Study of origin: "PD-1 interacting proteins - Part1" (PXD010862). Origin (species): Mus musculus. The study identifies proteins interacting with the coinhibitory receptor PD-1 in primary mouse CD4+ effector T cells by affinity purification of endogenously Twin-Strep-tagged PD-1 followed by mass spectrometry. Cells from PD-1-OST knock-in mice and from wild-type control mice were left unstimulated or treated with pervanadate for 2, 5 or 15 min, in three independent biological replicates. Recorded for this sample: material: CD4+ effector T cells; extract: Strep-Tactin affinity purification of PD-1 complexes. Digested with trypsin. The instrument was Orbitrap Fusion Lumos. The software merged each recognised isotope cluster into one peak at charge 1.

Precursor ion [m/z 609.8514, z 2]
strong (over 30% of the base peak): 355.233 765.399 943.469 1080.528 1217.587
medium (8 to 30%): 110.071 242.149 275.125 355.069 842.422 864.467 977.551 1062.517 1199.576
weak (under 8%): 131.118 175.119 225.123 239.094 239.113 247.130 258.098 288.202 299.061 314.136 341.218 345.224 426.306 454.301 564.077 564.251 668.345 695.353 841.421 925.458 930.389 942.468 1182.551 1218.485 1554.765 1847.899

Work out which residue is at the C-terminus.
Arginine, R.

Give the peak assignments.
[(175.119, "y1"), (288.202, "y2"), (345.224, "y3"), (668.345, "y6"), (765.399, "y7"), (864.467, "y8"), (977.551, "y9"), (242.149, "b2"), (355.233, "b3"), (454.301, "b4"), (225.123, "b2-NH3"), (426.306, "a4"), (341.218, "QLV internal"), (110.071, "imm. H")]

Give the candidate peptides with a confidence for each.
LQLVPGHEGLR - confident

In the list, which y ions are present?
y1, y2, y3, y6, y7, y8 and y9.

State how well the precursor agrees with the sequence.
Theory gives m/z 609.8513; the error is then +0.2 ppm.